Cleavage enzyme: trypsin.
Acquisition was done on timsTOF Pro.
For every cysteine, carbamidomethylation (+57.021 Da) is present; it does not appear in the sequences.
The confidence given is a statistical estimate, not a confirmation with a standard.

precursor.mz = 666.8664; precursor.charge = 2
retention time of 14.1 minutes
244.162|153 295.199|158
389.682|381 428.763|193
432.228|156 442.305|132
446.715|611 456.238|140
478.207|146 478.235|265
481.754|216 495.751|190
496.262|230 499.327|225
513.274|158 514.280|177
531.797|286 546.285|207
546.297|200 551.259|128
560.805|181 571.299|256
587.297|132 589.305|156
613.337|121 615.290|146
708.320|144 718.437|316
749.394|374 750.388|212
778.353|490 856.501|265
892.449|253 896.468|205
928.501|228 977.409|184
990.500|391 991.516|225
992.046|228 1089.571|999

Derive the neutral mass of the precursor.
By the relation M = (m/z − 1.00728) × 2, M is 1331.718 Da.

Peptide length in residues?
12 residues long.

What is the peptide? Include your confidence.
PAATHHYLVVPK
Conf.: secure

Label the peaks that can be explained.
mz,ion
244.162,y2
718.437,y6
478.235,b5
615.290,b6
778.353,b7
389.682,b7++
990.500,b9
495.751,b9++
1089.571,b10
587.297,a6
513.274,int. HYLV

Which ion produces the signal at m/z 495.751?
That peak, m/z 495.751, is b9++: the first 9 residues (PAATHHYLV), charge 2+.

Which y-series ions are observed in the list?
y2 and y6.

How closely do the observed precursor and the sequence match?
-12.6 ppm, based on a calculated m/z of 666.8748.

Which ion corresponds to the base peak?
m/z 1089.571: b10, the first 10 residues (PAATHHYLVV), charge 1+.